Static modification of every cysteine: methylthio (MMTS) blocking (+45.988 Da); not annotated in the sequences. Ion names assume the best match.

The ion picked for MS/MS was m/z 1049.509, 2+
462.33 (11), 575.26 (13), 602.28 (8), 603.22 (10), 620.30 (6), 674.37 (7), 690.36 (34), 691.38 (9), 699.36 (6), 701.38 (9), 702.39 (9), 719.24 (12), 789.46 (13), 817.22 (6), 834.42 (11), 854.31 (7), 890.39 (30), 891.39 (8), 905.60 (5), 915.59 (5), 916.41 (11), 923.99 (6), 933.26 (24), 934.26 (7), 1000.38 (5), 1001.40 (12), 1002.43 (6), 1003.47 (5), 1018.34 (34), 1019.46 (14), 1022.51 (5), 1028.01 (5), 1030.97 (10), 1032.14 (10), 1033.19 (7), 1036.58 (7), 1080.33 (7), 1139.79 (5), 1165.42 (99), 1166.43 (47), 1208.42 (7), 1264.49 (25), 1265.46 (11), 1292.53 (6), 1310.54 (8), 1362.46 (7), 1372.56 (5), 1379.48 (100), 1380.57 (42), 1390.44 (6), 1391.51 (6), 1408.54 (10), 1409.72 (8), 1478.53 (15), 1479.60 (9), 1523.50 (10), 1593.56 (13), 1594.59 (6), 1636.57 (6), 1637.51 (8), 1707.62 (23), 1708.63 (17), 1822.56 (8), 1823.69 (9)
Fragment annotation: y3 +WEK (462.33), y4 +L (575.26), y6 +VD (789.46), y7 +T (890.39), y8 +Q (1018.34), y9 +F (1165.42), y10 +V (1264.49), y11 +D (1379.48), y12 +V (1478.53), y13 +D (1593.56), y14 +N (1707.62), y14++ (854.31), b6 (620.30), b7 +V (719.24), b8 +D (834.42), b9 +V (933.26), b10 +F (1080.33), b11 +Q (1208.42), b13 +TV (1408.54), b14 +D (1523.50), b15 +L (1636.57), b16 +W (1822.56), y8-H2O (1000.38), y8-NH3 (1001.40), y11-NH3 (1362.46), b6-H2O (602.28), b6-NH3 (603.22), b8-NH3 (817.22), b12-NH3 (1292.53), b13-H2O (1390.44), y5 or y11++ (690.36), y7 M+1 (891.39), b9 M+1 (934.26), y8-NH3 M+1 (1002.43), y8 M+1 (1019.46), y9 M+1 (1166.43), y10 M+1 (1265.46), y11 M+1 (1380.57), b13 M+1 (1409.72), y12 M+1 (1479.60), y13 M+1 (1594.59), y14 M+1 (1708.63), b16 M+1 (1823.69)
Possible identities:
1. AYGVNDVDVFQTVDLWEK: firm
Chemical formula: C96H140N22O31
Share of listed intensity explained: 84%
Protein's organism: Bemisia tabaci

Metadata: The sample was prepared from Bemisia tabaci. Sample conditions: material: whole adult insects; medium: cotton seedlings. Cleaved with trypsin. Acquired on LTQ Orbitrap Velos. Low-resolution MS/MS; allow 0.5 m/z on fragment masses.